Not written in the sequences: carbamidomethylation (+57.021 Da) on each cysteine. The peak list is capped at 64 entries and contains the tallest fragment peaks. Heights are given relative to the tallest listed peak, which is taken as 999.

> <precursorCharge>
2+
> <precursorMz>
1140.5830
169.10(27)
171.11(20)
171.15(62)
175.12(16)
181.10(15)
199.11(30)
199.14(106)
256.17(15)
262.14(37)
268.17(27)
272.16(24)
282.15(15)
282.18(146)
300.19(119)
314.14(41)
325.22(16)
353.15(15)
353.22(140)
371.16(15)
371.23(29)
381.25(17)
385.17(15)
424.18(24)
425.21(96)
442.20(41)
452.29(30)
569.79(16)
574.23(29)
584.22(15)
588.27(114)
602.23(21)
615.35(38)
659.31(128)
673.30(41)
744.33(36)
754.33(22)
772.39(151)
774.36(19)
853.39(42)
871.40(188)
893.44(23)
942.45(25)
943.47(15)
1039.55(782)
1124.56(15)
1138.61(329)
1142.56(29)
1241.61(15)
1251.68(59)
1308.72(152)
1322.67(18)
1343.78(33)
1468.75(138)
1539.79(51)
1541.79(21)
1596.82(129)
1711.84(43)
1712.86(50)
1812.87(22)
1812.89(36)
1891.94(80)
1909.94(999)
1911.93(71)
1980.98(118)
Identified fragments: 262.14 (y2+ +DK), 425.21 (y3+ +Y), 588.27 (y4+ +Y), 659.31 (y5+ +A), 772.39 (y6+ +L), 1039.55 (y9+ +PAV), 1138.61 (y10+ +V), 1308.72 (y12+ +GI), 1468.75 (y13+ +C), 1539.79 (y14+ +A), 1596.82 (y15+ +G), 1711.84 (y16+ +N[+0.9840]), 1812.89 (y17+ +T), 1909.94 (y18+ +P), 1980.98 (y19+ +A), 199.14 (b2+ +VV), 300.19 (b3+ +T), 371.23 (b4+ +A), 1142.56 (b12+), 1241.61 (b13+ +V), 1891.94 (y18-H2O+), 282.18 (b3-H2O+), 353.22 (b4-H2O+), 171.15 (a2+), 169.10 (internal AP), 171.11 (internal GI), 181.10 (internal PT-H2O), 199.11 (internal PT), 268.17 (internal VPA), 272.16 (internal VTA), 314.14 (internal PTN[+0.9840]), 371.16 (internal PTN[+0.9840]G), 381.25 (internal IVPA), 385.17 (internal APTN[+0.9840]), 442.20 (internal PTN[+0.9840]GA), 452.29 (internal PAVLA), 602.23 (internal PTN[+0.9840]GAC), 615.35 (internal PAVLAY)
Peptide candidates: {"VVTAPTN[+0.9840]GACGIVPAVLAYYDK": "99%"}
Molecular formula: C103H162N24O32S; Calculated monoisotopic mass: 2279.1508 Da; Error: +0.3 ppm; Explained intensity: 84%; Stretches of unproven order: G11-I12, P14-V16, D21-K22

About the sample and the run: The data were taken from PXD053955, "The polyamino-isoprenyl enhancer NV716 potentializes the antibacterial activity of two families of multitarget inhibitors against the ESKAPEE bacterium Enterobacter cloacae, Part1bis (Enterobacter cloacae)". The analysed material came from Enterobacter cloacae. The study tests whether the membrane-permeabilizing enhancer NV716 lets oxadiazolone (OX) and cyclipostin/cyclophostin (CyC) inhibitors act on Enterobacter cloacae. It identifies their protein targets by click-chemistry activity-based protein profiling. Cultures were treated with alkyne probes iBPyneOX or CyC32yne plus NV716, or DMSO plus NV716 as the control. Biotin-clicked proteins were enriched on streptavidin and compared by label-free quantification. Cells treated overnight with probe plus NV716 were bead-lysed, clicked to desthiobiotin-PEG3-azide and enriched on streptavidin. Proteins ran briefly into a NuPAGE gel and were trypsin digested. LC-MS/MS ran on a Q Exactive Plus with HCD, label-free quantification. Experimental condition: strain: ATCC 23355; material: cell lysate; extract: streptavidin enrichment of click-labelled proteins. Protein digestion was performed with trypsin. Measured on Q Exactive Plus. These are deconvoluted peaks, so an ion of higher charge, the precursor included, can appear at its 1+ m/z.